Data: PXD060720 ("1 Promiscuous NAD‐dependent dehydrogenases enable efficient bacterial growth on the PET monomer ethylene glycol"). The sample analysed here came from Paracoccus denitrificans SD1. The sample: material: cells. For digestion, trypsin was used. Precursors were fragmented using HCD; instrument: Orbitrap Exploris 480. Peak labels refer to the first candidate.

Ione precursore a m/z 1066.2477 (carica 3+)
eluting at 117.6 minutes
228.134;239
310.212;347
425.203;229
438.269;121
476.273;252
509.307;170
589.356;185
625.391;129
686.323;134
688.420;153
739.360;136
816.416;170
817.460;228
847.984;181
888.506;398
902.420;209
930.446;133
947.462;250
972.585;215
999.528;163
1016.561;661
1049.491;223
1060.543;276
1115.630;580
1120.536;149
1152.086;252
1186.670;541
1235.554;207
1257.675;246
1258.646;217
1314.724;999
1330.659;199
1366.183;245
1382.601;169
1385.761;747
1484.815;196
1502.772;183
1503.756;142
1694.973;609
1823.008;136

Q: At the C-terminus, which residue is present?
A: Residue: lysine (K).

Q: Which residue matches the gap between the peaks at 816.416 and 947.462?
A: A difference of 131.046 is observed; it matches methionine (M), residue mass 131.040.

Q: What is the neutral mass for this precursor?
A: Neutral mass: 3195.721 Da; formula: (m/z − 1.00728) × 3.

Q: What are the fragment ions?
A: 476.273 [y4] | 589.356 [y5 +I] | 688.420 [y6 +V] | 817.460 [y7 +E] | 888.506 [y8 +A] | 1016.561 [y9 +Q] | 1115.630 [y10 +V] | 1186.670 [y11 +A] | 1314.724 [y13 +GA] | 1385.761 [y14 +A] | 1484.815 [y15 +V] | 1694.973 [y17 +PL] | 847.984 [y17^2] | 1823.008 [y19 +GA] | 228.134 [b2 +VQ] | 816.416 [b7] | 947.462 [b8 +M] | 1060.543 [b9 +I] | 1502.772 [b15] | 999.528 [y9-NH3] | 686.323 [b6-NH3] | 930.446 [b8-NH3] | 310.212 [int(PLV)] | 438.269 [int(PLVAG)] | 509.307 [int(PLVAGA)]

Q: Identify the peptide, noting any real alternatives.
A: VQFNDVLMIGSAVGAPLVAGAAVQAEVIDTIK
Match confidence: confident, 99%
Runners-up: none close

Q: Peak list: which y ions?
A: y4, y5, y6, y7, y8, y9, y10, y11, y13, y14, y15, y17 and y19.

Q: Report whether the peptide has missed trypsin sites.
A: No, none.

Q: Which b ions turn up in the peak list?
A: b2, b7, b8, b9 and b15.

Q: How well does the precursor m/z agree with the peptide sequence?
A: That is an error of 0.0 ppm, since the calculated m/z is 1066.2477.